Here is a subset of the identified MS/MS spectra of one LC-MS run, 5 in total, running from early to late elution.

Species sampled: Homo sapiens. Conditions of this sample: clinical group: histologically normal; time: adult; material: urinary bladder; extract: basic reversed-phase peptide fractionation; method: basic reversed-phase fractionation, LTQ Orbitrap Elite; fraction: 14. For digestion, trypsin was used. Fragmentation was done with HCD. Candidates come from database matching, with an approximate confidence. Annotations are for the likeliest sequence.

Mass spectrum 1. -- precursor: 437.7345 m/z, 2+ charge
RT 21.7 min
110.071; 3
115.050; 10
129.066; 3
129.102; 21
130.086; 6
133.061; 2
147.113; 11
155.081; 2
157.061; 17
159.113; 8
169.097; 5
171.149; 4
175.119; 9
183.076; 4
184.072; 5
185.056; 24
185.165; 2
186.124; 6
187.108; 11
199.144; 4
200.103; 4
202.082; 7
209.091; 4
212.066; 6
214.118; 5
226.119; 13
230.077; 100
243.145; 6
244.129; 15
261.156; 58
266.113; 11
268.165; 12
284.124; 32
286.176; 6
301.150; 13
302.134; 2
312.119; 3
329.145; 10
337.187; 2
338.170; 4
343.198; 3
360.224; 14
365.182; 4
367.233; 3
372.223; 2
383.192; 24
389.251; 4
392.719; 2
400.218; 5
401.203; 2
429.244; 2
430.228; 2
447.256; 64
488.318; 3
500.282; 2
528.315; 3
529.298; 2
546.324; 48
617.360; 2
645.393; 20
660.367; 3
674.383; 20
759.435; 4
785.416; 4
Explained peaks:
y1 +K	147.113
y2 +N	261.156
y3 +V	360.224
y4 +S	447.256
y5 +V	546.324
y6 +V	645.393
y7 +N	759.435
b2 +N[Deamidated]N	230.077
b3 +V	329.145
y1-H2O	129.102
y1-NH3	130.086
y2-H2O	243.145
y2-NH3	244.129
y3-NH3	343.198
y4-H2O	429.244
y4-NH3	430.228
y5-H2O	528.315
y5-NH3	529.298
b2-H2O	212.066
b3-NH3	312.119
a2	202.082
a3	301.150
int(VS-CO)	159.113
int(VS-H2O)	169.097
int(VV-CO)	171.149
int(NV-CO)	186.124
int(VS)	187.108
int(VV)	199.144
int(NV)	214.118
int(VVS-H2O)	268.165
int(VVS)	286.176
int(NVVS)	400.218
Top candidate: N[Deamidated]NVVSVNK, probable, 85%; else NN[Deamidated]VVSVNK, unlikely, 10%
Too few site-determining ions to place the modification firmly.

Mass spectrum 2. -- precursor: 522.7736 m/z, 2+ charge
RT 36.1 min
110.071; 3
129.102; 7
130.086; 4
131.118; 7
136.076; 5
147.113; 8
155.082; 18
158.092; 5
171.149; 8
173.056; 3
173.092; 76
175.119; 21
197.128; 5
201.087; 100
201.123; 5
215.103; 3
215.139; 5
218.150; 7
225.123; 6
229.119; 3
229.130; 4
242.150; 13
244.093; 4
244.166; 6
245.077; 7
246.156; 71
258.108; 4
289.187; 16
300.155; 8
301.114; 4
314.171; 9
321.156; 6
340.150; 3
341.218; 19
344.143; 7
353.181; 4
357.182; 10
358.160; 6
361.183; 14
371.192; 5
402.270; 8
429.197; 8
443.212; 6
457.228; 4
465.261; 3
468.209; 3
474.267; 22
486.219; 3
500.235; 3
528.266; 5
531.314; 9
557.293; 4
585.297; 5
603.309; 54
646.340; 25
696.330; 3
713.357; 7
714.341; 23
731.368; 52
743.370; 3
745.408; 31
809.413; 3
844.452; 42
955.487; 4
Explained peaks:
y1 +R	175.119
y2 +A	246.156
y3 +N[Deamidated]	361.183
y4 +L	474.267
y5 +E	603.309
y6 +Q	731.368
y7 +L	844.452
b2 +AE	201.087
b3 +L	314.171
y1-NH3	158.092
y2-NH3	229.130
y5-H2O	585.297
y6-H2O	713.357
y6-NH3	714.341
y6-H2O 2+	357.182
y8-H2O	955.487
a2	173.092
int(LN[Deamidated]-CO)	201.123
int(LN[Deamidated])	229.119
int(LQ)	242.150
int(QE)	258.108
int(LN[Deamidated]A)	300.155
int(ELN[Deamidated]-H2O)	340.150
int(ELQ-H2O)	353.181
int(ELN[Deamidated])	358.160
int(ELQ)	371.192
int(ELN[Deamidated]A)	429.197
int(QELN[Deamidated])	486.219
int(ELQE)	500.235
Top candidate: AELQELN[Deamidated]AR, probable, 90%

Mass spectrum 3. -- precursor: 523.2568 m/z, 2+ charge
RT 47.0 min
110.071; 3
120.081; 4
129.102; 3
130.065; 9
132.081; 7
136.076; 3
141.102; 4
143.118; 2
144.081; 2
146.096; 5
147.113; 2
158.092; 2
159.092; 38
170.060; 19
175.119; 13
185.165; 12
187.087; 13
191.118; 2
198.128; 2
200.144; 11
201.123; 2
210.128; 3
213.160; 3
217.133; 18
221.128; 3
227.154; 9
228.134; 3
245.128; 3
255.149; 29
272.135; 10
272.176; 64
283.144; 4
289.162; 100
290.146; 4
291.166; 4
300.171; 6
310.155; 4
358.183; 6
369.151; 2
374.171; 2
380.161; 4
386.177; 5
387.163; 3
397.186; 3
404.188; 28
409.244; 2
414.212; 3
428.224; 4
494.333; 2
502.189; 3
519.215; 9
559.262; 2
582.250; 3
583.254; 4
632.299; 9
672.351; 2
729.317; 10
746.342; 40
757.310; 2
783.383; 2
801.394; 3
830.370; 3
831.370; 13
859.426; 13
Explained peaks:
y1 +R	175.119
y2 +N	289.162
y3 +N[Deamidated]	404.188
y4 +D	519.215
y5 +L	632.299
y6 +N	746.342
y7 +I	859.426
b2 +WI	300.171
b3 +N	414.212
y1-NH3	158.092
y2-NH3	272.135
y3-H2O	386.177
y3-NH3	387.163
y4-NH3	502.189
y6-NH3	729.317
b3-NH3	397.186
a2	272.176
int(IN)	228.134
W immonium	159.092
Top candidate: WINLDN[Deamidated]NR, probable, 90%; else WINLDNN[Deamidated]R, unlikely, 5%
Too few site-determining ions to place the modification firmly.

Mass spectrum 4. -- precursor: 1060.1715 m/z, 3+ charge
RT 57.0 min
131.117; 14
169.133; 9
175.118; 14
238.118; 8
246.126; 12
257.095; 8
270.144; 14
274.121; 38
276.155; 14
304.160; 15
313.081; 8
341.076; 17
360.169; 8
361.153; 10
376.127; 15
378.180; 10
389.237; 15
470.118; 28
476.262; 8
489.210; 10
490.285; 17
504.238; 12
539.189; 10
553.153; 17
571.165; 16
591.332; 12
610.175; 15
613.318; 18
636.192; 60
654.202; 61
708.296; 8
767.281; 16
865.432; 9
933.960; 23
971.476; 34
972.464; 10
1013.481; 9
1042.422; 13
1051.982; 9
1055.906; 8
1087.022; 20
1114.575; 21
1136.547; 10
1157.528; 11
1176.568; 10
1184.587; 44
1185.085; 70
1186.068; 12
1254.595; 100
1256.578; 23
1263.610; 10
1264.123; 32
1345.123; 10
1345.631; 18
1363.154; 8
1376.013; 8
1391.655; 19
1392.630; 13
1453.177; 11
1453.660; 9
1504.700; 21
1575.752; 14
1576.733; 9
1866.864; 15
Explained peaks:
y1 +R	175.118
y2 +E	304.160
y4 +AE	504.238
y9	971.476
y11 +GE	1157.528
y12 +P	1254.595
y13 +H	1391.655
y15 +AL	1575.752
y18 2+ +PGH	933.960
y23 2+	1184.587
y25 2+ +GT	1263.610
b2 +LC[Carbamidomethyl]	274.121
b3 +S	361.153
b4 +Q	489.210
b25-H2O 2+	1264.123
a2	246.126
int(C[Carbamidomethyl]SQ)	376.127
int(PGHAL)	476.262
int(C[Carbamidomethyl]SQY)	539.189
int(PGHALH)	613.318
y23 2+ M+1	1185.085
Top candidate: LC[Carbamidomethyl]SQYGTPVFSAPGHALHPGEPALGEAEER isolated at M+1, probable, 90%

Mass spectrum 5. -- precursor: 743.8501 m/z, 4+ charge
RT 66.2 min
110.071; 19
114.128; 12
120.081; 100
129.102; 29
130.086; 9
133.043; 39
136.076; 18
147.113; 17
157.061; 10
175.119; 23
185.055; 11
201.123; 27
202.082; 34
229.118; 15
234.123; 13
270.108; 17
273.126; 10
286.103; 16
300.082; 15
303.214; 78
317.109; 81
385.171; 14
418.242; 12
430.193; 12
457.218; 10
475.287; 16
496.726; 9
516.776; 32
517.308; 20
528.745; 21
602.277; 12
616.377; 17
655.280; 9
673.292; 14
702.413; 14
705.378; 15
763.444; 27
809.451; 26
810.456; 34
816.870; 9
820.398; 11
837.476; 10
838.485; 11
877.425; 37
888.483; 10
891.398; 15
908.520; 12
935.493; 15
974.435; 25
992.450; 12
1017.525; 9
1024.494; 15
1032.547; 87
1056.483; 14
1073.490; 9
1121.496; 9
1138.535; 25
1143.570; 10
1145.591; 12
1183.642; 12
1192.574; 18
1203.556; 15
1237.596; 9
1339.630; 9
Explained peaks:
y1 +R	175.119
y2 +K	303.214
y3 +D	418.242
y4 +V	517.308
y5 +V	616.377
y6 +F	763.444
y8 +GD	935.493
y9 +P	1032.547
y9 2+	516.776
y10 +C[Carbamidomethyl]	1192.574
b2 +SN	202.082
b3 +D	317.109
b4 +L	430.193
b14 2+	816.870
b2-NH3	185.055
b3-NH3	300.082
int(DL-CO)	201.123
int(DL)	229.118
int(PGD)	270.108
H immonium	110.071
F immonium	120.081
C(cam) immonium	133.043
Top candidate: SNDLFPVHHLDNNEFC[Carbamidomethyl]PGDFVVDKR isolated at M+1, probable, 90%